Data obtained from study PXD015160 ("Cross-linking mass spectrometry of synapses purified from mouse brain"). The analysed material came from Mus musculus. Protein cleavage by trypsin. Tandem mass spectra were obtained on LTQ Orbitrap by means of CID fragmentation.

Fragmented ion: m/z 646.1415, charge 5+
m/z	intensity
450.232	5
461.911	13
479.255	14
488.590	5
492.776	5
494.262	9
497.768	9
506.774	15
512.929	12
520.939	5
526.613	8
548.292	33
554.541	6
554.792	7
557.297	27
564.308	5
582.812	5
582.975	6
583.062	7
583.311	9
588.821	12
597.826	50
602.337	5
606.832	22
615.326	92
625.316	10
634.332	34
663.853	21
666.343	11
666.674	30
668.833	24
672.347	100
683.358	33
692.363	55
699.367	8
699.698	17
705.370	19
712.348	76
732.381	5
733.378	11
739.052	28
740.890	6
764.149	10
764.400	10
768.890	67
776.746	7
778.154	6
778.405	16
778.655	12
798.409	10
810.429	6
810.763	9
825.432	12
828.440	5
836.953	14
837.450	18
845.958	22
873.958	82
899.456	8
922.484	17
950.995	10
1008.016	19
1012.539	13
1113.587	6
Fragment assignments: y(11)^2 625.32, y(12)^2 668.83, y(13)^2 712.35, y(14)^2 768.89, y(14)^3 512.93, y(15)^2 825.43, y(16)^2 873.96, y(16)^3 582.98, y(17)^2 922.48, y(17)^3 615.33, y(18)^2 951.00, y(18)^3 634.33, y(19)^2 1008.02, y(19)^3 672.35, y(20)^3 705.37, y(21)^3 739.05, y(22)^3 776.75, y(23)^3 810.43, b(8) 798.41, b(9) 899.46, b(9)^2 450.23, b(10) 1012.54, b(10)^2 506.77, b(11) 1113.59, b(11)^2 557.30, b(12)^2 606.83, b(13)^2 663.85, b(14)^2 692.36, b(15)^2 740.89, b(17)^2 845.96, b(10)-H2O^2 497.77, b(11)-H2O^2 548.29, b(12)-H2O^2 597.83, b(14)-H2O^2 683.36, b(15)-NH3^2 732.38, b(17)-H2O^2 836.95, b(17)-NH3^2 837.45, y(16)^3+i 583.31, y(23)^3+i 810.76
What it could be:
- VGAGEREVTLTVNGPPIISSTQTQHALHGEK - 0.90
Modified residues: none; Molecular formula: C138H228N42O47; Theoretical neutral mass: 3225.6742 Da; Explained intensity: 81%; Cleavages seen: 13 of 30; Source protein: Kin of IRRE-like protein 3 (Kirrel3, Q8BR86); Neutral mass: 3225.671 Da; Order taken from the database: V1-V8, T21-K31